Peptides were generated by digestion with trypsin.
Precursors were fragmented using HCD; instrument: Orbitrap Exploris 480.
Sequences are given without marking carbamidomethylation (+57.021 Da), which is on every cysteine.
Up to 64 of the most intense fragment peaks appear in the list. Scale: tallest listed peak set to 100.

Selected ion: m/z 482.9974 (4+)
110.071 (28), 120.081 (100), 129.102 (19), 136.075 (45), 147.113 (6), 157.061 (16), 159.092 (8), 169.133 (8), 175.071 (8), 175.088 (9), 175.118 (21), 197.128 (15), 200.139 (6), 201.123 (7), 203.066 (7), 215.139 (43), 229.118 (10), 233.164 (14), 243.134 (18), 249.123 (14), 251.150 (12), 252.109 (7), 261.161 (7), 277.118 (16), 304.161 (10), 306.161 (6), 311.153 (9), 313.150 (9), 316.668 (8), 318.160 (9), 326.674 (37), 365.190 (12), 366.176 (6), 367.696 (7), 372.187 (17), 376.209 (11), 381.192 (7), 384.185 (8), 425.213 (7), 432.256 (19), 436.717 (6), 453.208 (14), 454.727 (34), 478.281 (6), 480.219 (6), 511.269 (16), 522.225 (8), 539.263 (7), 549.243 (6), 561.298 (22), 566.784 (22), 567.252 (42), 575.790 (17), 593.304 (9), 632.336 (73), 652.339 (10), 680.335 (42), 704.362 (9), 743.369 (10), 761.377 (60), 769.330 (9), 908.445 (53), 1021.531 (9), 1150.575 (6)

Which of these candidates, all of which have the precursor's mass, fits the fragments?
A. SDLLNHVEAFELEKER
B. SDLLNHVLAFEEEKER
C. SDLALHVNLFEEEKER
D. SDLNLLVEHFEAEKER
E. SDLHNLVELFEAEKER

The answer is E, SDLHNLVELFEAEKER.

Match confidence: 99%
Marked peaks:
immonium H 110.071
immonium F 120.081
a2 175.071
y1 175.118
int(DL-CO) 201.123
b2 203.066
int(EL-CO) 215.139
int(DL) 229.118
int(LF-CO) 233.164
int(EL) 243.134
int(FE-CO) 249.123
int(LH) 251.150
int(HN) 252.109
int(LF) 261.161
int(FE) 277.118
y2 304.161
y5++ 316.668
int(LHN) 365.190
int(DLH) 366.176
y6-H2O++ 372.187
y6++ 381.192
a4 425.213
y3 432.256
b4 453.208
b8++ 454.727
int(DLHN) 480.219
b9++ 511.269
b5-H2O 549.243
y4 561.298
y9-H2O++ 566.784
b5 567.252
y9++ 575.790
y5 632.336
a6 652.339
b6 680.335
y6-H2O 743.369
y6 761.377
b8 908.445
b9 1021.531
y9 1150.575